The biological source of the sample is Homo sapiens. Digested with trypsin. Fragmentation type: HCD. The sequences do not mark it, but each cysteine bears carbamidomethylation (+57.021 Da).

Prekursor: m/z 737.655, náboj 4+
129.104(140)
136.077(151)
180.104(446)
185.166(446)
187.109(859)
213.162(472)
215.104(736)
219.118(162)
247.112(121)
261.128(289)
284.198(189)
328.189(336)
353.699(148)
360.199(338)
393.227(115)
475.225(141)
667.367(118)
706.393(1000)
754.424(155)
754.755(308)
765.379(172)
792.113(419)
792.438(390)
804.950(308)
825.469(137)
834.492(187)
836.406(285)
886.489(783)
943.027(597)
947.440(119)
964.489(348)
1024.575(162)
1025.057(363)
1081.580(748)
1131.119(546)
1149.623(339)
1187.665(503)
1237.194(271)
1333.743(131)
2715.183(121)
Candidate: DVLM(+15.99)VLVNYIYFKALWEKPFISSR
Certainty: 99%
Formula: C142H215N31O35S
Matched intensity: 78%
Source protein: Kallistatin (SERPINA4, P29622)
Organism: Homo sapiens
Precursor neutral mass: 2946.591 Da
Stretches of unproven order: D1-V2, N8-Y9, F12-K13, A14-L15, W16-E17, P19-R24
Interpreted peaks:
706.393  y6+
187.109  a2+
886.489  y14++
1081.580  y17++
215.104  b2+
943.027  y15++
1131.119  y18++
1187.665  y19++
213.162  VL internal
185.166  VL-CO internal
792.113  y19+++
1149.623  y9+
360.199  VLM(+15.99) internal
328.189  b3+
754.755  y18+++ isotope
804.950  y13++
261.128  LM(+15.99) internal
1237.194  y20++
834.492  y7+
219.118  M(+15.99)V-CO internal
754.424  y18+++
136.077  immonium Y
353.699  y6++
475.225  b4+
1333.743  y11+
247.112  M(+15.99)V internal
667.367  y11++